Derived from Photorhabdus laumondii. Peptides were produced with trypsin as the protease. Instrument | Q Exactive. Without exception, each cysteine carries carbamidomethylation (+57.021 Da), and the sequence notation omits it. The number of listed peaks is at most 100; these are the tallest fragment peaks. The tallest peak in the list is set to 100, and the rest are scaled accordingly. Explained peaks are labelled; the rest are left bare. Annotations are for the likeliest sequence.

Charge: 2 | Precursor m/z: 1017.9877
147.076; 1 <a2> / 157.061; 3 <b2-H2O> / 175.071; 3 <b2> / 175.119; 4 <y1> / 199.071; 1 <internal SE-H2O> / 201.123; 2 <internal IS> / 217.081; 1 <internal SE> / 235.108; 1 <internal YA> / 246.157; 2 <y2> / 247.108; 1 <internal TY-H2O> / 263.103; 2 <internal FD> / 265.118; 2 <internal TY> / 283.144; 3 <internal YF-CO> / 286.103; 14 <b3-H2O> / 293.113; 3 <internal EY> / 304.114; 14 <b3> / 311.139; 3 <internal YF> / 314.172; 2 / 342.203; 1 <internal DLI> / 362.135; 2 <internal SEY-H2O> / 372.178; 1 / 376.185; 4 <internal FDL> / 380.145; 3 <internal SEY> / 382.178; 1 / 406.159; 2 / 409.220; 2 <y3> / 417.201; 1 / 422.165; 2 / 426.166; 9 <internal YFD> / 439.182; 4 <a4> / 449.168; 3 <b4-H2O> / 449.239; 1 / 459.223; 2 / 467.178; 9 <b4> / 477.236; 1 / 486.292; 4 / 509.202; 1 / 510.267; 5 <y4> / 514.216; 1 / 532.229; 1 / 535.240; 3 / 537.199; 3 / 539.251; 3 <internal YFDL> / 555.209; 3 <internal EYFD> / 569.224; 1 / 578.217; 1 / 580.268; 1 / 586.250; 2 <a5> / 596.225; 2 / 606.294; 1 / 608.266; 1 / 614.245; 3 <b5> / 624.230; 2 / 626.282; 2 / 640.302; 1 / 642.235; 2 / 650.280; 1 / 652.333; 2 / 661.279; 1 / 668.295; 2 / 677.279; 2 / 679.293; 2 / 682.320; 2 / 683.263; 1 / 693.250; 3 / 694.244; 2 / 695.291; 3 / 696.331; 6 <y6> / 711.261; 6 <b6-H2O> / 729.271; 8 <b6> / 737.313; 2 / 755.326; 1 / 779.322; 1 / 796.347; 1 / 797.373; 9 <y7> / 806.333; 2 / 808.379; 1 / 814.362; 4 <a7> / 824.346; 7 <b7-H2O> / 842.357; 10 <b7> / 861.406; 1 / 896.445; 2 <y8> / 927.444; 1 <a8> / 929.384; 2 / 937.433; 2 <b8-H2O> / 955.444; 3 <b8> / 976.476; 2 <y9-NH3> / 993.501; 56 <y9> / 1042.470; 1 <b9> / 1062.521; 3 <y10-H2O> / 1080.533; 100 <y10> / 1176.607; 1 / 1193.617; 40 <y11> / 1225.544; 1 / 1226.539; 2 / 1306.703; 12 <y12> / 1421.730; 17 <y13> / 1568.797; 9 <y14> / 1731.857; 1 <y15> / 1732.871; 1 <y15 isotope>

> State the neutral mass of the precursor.
The value is 2033.961 Da, the product of (m/z − 1.00728) and 2.

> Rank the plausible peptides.
SSEYFDLISPVTGETYAR (firm, 99%)